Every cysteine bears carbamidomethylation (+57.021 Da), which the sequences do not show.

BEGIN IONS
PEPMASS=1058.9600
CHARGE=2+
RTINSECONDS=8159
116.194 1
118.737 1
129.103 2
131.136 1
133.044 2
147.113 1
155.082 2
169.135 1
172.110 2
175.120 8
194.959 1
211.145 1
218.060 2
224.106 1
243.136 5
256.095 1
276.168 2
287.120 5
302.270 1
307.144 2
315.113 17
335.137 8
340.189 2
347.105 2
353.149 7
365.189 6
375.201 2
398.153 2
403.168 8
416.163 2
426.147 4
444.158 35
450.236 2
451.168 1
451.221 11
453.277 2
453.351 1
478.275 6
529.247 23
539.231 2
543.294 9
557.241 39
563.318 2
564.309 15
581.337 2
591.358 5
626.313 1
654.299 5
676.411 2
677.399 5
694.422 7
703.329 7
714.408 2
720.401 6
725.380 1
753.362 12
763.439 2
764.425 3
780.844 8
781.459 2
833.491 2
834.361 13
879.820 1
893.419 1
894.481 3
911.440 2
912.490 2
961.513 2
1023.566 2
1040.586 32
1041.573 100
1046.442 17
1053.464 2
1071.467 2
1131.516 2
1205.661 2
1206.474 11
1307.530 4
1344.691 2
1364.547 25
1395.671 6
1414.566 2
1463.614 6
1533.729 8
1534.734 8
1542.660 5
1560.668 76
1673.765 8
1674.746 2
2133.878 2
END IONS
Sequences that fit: {"PGCELPVGTCPDMCPAAER": "confident, 99%"}
Molecular formula: C85H137N25O30S4
Calculated mass: 2115.8846 Da
Cleavages seen: 14 of 18
From protein: SAC3 domain-containing protein 1 (SAC3D1, A6NKF1)
Protein's organism: Homo sapiens
Observed mass: 2115.905 Da
What each peak is:
  1560.668 y14
  557.241 b5
  444.158 b4
  1364.547 y12
  529.247 a5
  1046.442 y9
  315.113 b3
  834.361 y7
  753.362 b7
  1206.474 y10
  543.294 y5
  175.120 y1
  780.844 y14(2+)
  1673.765 y15
  403.168 internal CEL
  703.329 y6
  1463.614 y13
  243.136 internal EL
  654.299 b6
  1542.660 y14-H2O
  287.120 a3
  1307.530 y11
  426.147 b4-H2O
  347.105 internal GCE
  375.201 y3
  1071.467 b10
  218.060 internal GC
  155.082 b2
  133.044 C(cam) immonium
  416.163 a4
  1414.566 b13
  1053.464 b10-H2O
  911.440 b9
  340.189 internal ELP
  539.231 b5-H2O
  893.419 b9-H2O
  211.145 internal LP

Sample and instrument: Sample: Homo sapiens. Recorded for this sample: material: cell line. Fragmented using HCD.